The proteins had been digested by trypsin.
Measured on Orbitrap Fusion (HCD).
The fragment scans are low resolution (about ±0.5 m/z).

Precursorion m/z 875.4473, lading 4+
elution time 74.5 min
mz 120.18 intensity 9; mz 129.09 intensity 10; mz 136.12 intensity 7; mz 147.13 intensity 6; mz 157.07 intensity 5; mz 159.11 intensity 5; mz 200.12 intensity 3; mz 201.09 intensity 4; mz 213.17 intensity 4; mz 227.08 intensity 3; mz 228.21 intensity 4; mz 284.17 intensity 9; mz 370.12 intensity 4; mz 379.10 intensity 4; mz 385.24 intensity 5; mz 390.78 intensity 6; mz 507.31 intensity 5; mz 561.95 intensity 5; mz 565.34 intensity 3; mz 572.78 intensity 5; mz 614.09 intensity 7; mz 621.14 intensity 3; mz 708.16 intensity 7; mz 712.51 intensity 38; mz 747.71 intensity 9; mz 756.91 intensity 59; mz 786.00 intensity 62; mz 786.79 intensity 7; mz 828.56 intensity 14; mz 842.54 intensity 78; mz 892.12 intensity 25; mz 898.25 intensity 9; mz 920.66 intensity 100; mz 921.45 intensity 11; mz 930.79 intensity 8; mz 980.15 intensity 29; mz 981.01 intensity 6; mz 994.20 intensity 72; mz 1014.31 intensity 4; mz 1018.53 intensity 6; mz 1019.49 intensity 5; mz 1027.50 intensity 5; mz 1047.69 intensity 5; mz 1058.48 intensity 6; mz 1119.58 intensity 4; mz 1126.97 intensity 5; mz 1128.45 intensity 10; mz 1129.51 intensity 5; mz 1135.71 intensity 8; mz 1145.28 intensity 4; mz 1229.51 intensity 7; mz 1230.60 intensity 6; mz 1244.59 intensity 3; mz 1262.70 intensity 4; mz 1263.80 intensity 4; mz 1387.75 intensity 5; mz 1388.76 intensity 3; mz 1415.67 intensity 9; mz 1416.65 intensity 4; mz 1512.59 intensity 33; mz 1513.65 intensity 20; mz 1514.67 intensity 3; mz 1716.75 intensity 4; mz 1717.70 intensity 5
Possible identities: {"LRAARPDIQISSDFIVGFPGETTEDFEKTMK": "99%"}
Modified residues: none
Calculated monoisotopic mass: 3497.7501 Da
Precursor mass error: +2.9 ppm
Cleavages seen: 15 of 30
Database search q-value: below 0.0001
Residues whose order the peaks leave open: L1-D7, I8-D13, G20-E21, D25-E27, T29-M30
Interpreted peaks:
ion	m/z
imm(F)	120.18
y(1)-H2O	129.09
y(1)	147.13
y(3)	379.10
b(7)^2	390.78
y(4)	507.31
b(13)^2	712.51
y(13)^2	756.91
b(14)^2	786.00
b(15)^2	842.54
b(16)^2	892.12
y(7)	898.25
b(17)^2	920.66
b(18)^2	994.20
y(8)	1027.50
y(9)	1128.45
y(9) M+1	1129.51
b(21)^2	1135.71
y(10)	1229.51
y(12)	1415.67
y(12) M+1	1416.65
y(13)	1512.59
y(13) M+1	1513.65
y(15)	1716.75
y(15) M+1	1717.70